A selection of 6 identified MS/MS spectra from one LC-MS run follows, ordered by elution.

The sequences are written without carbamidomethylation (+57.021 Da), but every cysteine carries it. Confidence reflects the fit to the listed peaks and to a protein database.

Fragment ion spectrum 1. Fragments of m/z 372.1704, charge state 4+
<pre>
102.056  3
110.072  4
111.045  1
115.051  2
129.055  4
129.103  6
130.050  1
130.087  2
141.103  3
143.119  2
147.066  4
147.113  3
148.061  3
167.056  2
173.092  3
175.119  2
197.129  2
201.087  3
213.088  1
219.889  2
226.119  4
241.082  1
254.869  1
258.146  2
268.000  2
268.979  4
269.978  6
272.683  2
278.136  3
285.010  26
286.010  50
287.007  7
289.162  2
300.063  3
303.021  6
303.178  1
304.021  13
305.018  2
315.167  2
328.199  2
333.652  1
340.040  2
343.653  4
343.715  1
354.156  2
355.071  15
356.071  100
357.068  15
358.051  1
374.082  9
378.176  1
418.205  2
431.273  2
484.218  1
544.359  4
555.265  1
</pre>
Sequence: EEK(+114.04)ETAEHENR
Reliability: fairly confident
Elemental formula: C58H92N20O26
Calculated mass: 1484.6492 Da
Matched intensity: 6%
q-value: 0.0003
Neutral mass: 1484.652 Da
Peak annotations:
imm. H 110.07
y4^2+ 278.14
a1 102.06
y3 418.21
y1 175.12
y2 289.16
y4 555.27
b2-H2O 241.08
y5-H2O^2+ 333.65
y8-H2O^2+ 484.22
y6^2+ 378.18

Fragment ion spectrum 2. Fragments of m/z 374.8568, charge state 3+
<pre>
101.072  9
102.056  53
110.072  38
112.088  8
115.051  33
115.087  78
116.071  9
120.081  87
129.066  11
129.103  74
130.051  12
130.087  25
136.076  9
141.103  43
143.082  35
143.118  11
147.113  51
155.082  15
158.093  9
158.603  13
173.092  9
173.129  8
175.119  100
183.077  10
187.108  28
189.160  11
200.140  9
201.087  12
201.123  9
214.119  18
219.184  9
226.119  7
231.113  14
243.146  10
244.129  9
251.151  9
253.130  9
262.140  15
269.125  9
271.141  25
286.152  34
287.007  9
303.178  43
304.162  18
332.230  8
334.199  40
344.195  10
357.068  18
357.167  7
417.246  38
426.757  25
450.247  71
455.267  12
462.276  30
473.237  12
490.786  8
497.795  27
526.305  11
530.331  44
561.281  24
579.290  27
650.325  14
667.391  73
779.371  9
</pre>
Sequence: TK(+114.04)EAEFQR
Reliability: confident
Elemental formula: C47H75N15O17
Calculated mass: 1121.5465 Da
Matched intensity: 33%
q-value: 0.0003
Neutral mass: 1121.549 Da
Peak annotations:
y1 175.12
imm. F 120.08
y3 450.25
imm. E 102.06
y2 303.18
y2-NH3 286.15
y4 579.29
y4-H2O 561.28
y5 650.33
b3 473.24
b2 344.20
y6 779.37
imm. Q 101.07
y1-NH3 158.09
imm. R-NH3 112.09

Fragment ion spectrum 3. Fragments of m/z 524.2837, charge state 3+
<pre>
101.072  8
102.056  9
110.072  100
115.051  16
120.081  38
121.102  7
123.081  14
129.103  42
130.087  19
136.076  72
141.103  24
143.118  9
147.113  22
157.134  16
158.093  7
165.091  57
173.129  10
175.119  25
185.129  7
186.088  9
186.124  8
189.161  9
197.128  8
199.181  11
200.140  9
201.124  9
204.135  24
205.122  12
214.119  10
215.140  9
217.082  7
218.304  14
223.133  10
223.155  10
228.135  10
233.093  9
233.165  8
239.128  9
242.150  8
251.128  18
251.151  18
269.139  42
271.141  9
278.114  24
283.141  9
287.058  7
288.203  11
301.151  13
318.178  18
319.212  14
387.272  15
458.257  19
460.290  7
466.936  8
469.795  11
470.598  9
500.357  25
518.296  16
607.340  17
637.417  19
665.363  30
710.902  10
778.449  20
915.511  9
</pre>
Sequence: DK(+114.04)NALHLFSINGK
Reliability: confident
Elemental formula: C69H111N21O21
Calculated mass: 1569.8263 Da
Matched intensity: 36%
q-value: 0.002
Neutral mass: 1569.829 Da
Peak annotations:
imm. H 110.07
y1-H2O 129.10
imm. F 120.08
y6 665.36
y2 204.14
y1 147.11
y7 778.45
y8^2+ 458.26
y1-NH3 130.09
y3 318.18
y11^2+ 607.34
y5 518.30
y3-NH3 301.15
y8 915.51
y2-H2O 186.12

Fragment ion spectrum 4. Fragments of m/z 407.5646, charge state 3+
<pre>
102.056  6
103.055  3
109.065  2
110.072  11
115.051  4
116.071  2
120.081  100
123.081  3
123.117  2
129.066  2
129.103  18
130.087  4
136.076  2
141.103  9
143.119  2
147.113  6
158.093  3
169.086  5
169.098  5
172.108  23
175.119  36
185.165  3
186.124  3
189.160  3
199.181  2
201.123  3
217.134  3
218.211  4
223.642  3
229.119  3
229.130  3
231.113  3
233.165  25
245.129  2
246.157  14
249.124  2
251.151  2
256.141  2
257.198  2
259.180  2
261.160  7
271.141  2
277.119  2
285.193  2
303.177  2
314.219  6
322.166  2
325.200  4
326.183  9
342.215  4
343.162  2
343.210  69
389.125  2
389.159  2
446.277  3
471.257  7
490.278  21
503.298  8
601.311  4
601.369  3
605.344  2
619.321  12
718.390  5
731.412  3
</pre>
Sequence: FLK(+114.04)VEFPAR
Reliability: confident
Elemental formula: C58H89N15O14
Calculated mass: 1219.6713 Da
Matched intensity: 77%
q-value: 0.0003
Neutral mass: 1219.672 Da
Peak annotations:
imm. F 120.08
y3 343.21
y1 175.12
a2 233.17
y3^2+ 172.11
y4 490.28
y2 246.16
y5 619.32
int PA-CO 141.10
y3-NH3 326.18
b3 503.30
b2 261.16
int K(+114.04)VE 471.26
int K(+114.04)V-CO 314.22
imm. E 102.06
int PA 169.10
y6 718.39
y5-H2O 601.31
int K(+114.04)V 342.22
y3-H2O 325.20
int VE 229.12
y1-NH3 158.09
int VE-CO 201.12
int FP-CO 217.13
y2-NH3 229.13
b5 731.41
int FP 245.13
int EF-CO 249.12
int EF 277.12

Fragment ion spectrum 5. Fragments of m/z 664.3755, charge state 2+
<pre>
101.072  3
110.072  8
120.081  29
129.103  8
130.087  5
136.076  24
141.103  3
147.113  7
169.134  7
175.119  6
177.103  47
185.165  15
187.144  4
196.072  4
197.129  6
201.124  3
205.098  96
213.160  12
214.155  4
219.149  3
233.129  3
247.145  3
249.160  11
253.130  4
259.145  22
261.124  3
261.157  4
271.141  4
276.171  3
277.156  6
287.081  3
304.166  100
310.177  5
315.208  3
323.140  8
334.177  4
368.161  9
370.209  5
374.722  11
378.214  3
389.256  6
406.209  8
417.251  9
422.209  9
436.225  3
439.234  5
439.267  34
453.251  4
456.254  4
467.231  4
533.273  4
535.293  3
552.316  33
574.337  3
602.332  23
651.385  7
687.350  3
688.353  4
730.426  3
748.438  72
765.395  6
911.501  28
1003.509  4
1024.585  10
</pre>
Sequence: GFVLYPVK(+114.04)YK
Reliability: confident
Elemental formula: C66H98N14O15
Calculated mass: 1326.7336 Da
Matched intensity: 81%
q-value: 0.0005
Neutral mass: 1326.736 Da
Peak annotations:
b3 304.17
b2 205.10
y5 748.44
a2 177.10
int PVK(+114.04) 439.27
y3 552.32
imm. F 120.08
y6 911.50
imm. Y 136.08
int YPVK(+114.04) 602.33
int VL-CO 185.17
int VL 213.16
int LY-CO 249.16
y5^2+ 374.72
y7 1024.59
b4 417.25
y1-H2O 129.10
int K(+114.04)Y 406.21
y1 147.11
y4 651.39
int PV-CO 169.13
int PV 197.13
int LY 277.16
a4 389.26
y2 310.18
y1-NH3 130.09
y6^2+ 456.25
int FV-CO 219.15
a3 276.17
int K(+114.04)Y-CO 378.21
int FV 247.15
int YP-CO 233.13
int YP 261.12
y3-NH3 535.29

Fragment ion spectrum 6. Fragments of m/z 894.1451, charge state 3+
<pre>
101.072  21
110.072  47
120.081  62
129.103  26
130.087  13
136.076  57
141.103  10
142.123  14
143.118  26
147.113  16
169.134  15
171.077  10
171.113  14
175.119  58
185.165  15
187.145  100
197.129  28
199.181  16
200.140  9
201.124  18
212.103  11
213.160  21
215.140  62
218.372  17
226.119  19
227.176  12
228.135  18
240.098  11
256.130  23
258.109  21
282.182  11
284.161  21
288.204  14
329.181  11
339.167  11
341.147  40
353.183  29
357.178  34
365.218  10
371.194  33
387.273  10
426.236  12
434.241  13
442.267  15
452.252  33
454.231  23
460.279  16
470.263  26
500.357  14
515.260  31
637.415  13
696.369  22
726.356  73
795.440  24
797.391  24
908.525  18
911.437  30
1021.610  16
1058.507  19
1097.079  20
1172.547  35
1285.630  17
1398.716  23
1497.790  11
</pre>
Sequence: LTSSVPGADIK(+114.04)VLINFNAPNPQDR
Reliability: confident
Elemental formula: C117H190N34O38
Calculated mass: 2679.3980 Da
Matched intensity: 61%
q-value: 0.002
Neutral mass: 2679.413 Da
Peak annotations:
a2 187.15
y6 726.36
b2 215.14
imm. F 120.08
y1 175.12
int PQD 341.15
y10 1172.55
int GADI 357.18
b4-H2O 371.19
y4 515.26
y8 911.44
b2-H2O 197.13
b5-H2O 470.26
y7 797.39
int PGADI 454.23
y12 1398.72
int PGADIK(+114.04) 696.37
imm. Q 101.07
int VL 213.16
b3-H2O 284.16
y19^2+ 1097.08
y9 1058.51
int PQ 226.12
int IN 228.14
y11 1285.63
int LI-CO 199.18
int VL-CO 185.17
int LI 227.18
y13 1497.79
int PN 212.10
int IN-CO 200.14

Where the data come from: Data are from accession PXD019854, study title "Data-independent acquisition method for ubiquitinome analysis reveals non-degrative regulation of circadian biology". This one is from Homo sapiens. Sample details: strain: U2OS; material: cells; treatment: MG132 (proteasome inhibitor); dose: 10 µM; time: 4 h; medium: DMEM with 10% fetal bovine serum; extract: diGly (K-ε-GG) antibody enrichment; fraction: pool P2. Enzymatic digestion was performed using trypsin. Acquired on Q Exactive with HCD.